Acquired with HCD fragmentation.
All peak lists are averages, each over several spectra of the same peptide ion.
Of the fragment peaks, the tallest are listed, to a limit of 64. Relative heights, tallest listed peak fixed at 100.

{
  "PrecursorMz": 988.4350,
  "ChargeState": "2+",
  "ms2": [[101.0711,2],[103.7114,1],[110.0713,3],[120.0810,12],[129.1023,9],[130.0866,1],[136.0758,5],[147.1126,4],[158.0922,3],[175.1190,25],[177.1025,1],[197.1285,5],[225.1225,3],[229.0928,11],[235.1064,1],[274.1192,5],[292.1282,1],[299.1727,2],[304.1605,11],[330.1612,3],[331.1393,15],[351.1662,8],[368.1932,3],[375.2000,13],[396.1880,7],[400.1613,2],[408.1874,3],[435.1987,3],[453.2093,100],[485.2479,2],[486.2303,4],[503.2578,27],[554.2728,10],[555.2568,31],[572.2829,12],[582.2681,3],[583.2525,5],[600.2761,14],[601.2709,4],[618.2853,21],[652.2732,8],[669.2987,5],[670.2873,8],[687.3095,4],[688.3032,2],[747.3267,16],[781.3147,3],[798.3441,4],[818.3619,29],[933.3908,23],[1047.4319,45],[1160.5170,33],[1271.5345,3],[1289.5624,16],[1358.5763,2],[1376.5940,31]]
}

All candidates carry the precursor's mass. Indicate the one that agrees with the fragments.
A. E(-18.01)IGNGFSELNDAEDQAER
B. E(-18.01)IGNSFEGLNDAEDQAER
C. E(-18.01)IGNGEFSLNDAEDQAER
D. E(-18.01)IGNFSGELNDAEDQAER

Option A. Series b and y, matched ions: 18 for A, 13 for B, 15 for C and 15 for D.

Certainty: confident, 99%
Peak annotations:
101.0711	Imm-Q
120.0810	Imm-F
158.0922	y1-17
175.1190	y1
197.1285	a2
225.1225	b2
229.0928	internal GNG
235.1064	internal FS
274.1192	internal GFS-18
292.1282	internal GFS
304.1605	y2
330.1612	internal SEL
368.1932	a4
375.2000	y3
396.1880	b4
435.1987	b5-18
453.2093	b5
485.2479	y4-18
486.2303	y4-17
503.2578	y4
572.2829	a6
582.2681	b6-18
583.2525	b6-17
600.2761	b6
601.2709	b6 iso1
618.2853	y5
669.2987	b7-18
670.2873	b7-17
687.3095	b7
688.3032	b7 iso1
747.3267	y6
798.3441	b8-18
818.3619	y7
933.3908	y8
1047.4319	y9
1160.5170	y10
1289.5624	y11
1358.5763	b13
1376.5940	y12